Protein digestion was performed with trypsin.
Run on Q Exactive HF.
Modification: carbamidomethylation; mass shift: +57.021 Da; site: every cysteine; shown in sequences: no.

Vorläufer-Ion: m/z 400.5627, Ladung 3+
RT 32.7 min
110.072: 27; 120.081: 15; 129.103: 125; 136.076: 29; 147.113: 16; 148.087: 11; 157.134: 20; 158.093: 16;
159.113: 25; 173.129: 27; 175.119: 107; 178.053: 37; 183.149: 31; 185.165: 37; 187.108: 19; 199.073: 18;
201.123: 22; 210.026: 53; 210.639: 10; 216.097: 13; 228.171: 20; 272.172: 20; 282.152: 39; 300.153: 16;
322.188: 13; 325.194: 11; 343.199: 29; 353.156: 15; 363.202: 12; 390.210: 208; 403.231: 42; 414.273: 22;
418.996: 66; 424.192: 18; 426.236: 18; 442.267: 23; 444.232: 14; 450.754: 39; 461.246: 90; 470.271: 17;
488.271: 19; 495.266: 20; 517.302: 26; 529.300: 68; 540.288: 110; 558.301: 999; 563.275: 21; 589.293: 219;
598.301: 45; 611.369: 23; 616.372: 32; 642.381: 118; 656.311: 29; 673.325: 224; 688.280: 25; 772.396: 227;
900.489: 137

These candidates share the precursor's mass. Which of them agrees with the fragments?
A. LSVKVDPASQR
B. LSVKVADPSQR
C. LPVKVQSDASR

A
In terms of matched b and y ions, the counts are 10 for A, 7 for B and 2 for C.

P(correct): 0.99
Interpreted peaks: 175.119 y1 | 390.210 y3 | 461.246 y4 | 558.301 y5 | 673.325 y6 | 772.396 y7 | 900.489 y8 | 450.754 y8^2+ | 201.123 b2 | 642.381 b6 | 158.093 y1-NH3 | 540.288 y5-H2O | 173.129 a2 | 159.113 int(SV-CO) | 187.108 int(SV) | 216.097 int(SQ) | 228.171 int(VK) | 343.199 int(KVD) | 414.273 int(SVKV) | 442.267 int(VKVD)